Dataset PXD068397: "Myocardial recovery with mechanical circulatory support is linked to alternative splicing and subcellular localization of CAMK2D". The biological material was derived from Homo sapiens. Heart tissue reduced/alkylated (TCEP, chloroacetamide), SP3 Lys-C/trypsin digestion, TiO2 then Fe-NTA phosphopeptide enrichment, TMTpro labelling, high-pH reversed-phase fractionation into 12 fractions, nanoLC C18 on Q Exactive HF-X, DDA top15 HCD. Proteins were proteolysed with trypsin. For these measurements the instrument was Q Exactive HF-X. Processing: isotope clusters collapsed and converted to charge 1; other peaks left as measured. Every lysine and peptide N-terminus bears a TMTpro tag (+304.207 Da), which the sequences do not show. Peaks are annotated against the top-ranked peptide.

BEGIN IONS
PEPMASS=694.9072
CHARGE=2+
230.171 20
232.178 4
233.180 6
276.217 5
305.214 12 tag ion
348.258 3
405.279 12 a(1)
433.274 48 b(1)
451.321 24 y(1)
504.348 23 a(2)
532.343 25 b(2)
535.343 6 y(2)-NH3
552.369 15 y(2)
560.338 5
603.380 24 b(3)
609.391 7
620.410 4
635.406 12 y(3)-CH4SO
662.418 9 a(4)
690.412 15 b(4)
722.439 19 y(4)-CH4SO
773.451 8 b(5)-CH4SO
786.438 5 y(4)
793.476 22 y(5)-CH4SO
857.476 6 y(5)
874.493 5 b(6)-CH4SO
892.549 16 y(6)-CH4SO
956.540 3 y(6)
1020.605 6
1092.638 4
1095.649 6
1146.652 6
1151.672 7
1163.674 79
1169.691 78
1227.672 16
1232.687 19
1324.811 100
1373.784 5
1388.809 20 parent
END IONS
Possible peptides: {"QVASM(ox)TK": "very strong"}
Modifications: oxidation on M5 | Calculated mass: 1387.7990 Da | Mass error: +0.6 ppm | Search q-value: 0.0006 | Organism: Homo sapiens | Measured neutral mass: 1387.800 Da